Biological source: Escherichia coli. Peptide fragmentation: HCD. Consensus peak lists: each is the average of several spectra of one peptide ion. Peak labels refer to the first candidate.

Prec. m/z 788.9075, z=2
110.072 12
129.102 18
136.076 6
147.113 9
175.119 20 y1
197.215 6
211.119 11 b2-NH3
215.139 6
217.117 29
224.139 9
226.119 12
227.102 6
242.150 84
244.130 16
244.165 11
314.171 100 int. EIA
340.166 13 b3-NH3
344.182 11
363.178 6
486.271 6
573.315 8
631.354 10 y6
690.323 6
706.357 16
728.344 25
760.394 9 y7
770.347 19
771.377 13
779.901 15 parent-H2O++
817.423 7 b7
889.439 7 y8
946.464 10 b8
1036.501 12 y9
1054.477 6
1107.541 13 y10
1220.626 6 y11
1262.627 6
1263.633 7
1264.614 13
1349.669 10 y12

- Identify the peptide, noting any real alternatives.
  AREIAFEELGSQAR
Assignment confidence: secure
Alternative assignments: n/a

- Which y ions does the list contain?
  y1, y6, y7, y8, y9, y10, y11 and y12.

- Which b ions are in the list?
  b7 and b8.

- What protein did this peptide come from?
  UPF0145 protein YbjQ (ybjQ, P0A8C1), residues 57 to 70.

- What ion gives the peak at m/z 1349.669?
  mz=1349.669; ion=y12; description=the last 12 residues (EIAFEELGSQAR), charge 1+